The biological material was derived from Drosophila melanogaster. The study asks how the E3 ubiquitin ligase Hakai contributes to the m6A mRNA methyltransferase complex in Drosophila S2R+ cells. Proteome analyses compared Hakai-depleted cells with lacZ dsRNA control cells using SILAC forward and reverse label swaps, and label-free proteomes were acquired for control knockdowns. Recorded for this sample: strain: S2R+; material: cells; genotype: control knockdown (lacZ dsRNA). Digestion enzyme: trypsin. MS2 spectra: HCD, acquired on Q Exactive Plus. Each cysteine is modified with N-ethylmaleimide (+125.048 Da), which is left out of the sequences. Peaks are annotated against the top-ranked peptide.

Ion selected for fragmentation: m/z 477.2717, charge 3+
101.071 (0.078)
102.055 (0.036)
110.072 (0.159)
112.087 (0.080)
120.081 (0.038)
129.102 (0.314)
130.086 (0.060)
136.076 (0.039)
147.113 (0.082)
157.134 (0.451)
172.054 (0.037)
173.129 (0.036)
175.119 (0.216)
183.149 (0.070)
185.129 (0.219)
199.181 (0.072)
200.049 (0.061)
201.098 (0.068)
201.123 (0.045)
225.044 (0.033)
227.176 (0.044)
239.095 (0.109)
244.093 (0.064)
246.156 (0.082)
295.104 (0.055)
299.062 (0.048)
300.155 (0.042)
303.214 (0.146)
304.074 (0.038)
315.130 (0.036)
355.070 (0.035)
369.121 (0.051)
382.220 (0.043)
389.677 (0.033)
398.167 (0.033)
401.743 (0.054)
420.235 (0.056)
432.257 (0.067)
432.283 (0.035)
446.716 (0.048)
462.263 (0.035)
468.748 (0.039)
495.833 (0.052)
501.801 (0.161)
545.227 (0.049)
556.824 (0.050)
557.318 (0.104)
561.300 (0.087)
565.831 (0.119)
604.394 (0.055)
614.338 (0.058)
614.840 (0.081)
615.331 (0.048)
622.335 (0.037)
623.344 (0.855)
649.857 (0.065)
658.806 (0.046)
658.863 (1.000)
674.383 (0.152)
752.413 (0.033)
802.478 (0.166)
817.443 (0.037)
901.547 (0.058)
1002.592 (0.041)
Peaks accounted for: [(175.119, "y1 +R"), (303.214, "y2 +K"), (432.257, "y3 +E"), (561.300, "y4 +E"), (674.383, "y5 +I"), (802.478, "y6 +K"), (401.743, "y6++"), (901.547, "y7 +V"), (1002.592, "y8 +T"), (501.801, "y8++"), (565.831, "y9++ +Q"), (623.344, "y10++ +D"), (658.863, "y11++ +A"), (185.129, "b2 +LA"), (300.155, "b3 +D"), (556.824, "y9-H2O++"), (557.318, "y9-NH3++"), (614.338, "y10-H2O++"), (649.857, "y11-H2O++"), (157.134, "a2"), (173.129, "TV-CO internal"), (201.123, "TV internal"), (244.093, "DQ internal"), (315.130, "ADQ internal"), (101.071, "Imm-Q"), (102.055, "Imm-E"), (112.087, "Imm-R-NH3"), (614.840, "y10-H2O++ 13C")]
Potential peptides:
- LADQTVKIEEKR: 99%
Modified residues: none | Formula: C61H108N18O21 | Calculated monoisotopic mass: 1428.7936 Da | Intensity explained: 68% | Cleavages seen: 11 of 11 | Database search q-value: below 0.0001